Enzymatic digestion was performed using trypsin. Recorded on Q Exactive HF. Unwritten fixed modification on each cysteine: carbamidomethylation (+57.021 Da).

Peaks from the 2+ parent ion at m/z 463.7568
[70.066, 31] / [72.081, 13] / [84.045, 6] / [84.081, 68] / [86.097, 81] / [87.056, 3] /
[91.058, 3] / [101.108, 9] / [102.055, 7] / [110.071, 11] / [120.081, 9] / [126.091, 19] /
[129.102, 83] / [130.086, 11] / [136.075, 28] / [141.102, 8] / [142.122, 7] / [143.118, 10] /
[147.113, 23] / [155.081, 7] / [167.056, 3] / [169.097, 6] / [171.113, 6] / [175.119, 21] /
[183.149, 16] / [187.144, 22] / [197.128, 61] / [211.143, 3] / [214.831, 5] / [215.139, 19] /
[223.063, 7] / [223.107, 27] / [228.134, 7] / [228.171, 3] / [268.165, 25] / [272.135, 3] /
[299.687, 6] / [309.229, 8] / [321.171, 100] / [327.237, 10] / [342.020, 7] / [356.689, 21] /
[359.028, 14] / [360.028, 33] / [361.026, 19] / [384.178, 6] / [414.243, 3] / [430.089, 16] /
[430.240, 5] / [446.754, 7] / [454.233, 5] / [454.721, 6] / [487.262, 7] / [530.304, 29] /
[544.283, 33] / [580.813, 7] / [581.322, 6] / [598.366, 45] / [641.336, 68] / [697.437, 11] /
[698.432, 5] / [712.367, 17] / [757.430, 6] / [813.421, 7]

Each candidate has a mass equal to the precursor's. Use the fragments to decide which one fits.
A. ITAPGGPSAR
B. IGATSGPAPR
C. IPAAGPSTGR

Option: A; peptide: ITAPGGPSAR. Matched b and y ion counts: 10 for A, 3 for B and 3 for C.

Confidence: 99%
Peak assignments:
y7²⁺	321.171
Imm-L/I	86.097
y7	641.336
b2-H2O	197.128
y6	544.283
Imm-P	70.066
b3-H2O	268.165
a2	187.144
y1	175.119
y8²⁺	356.689
b2	215.139
y8	712.367
int. AP-CO	141.102
y9	813.421
y5	487.262
int. PG	155.081
int. AP	169.097
y4	430.240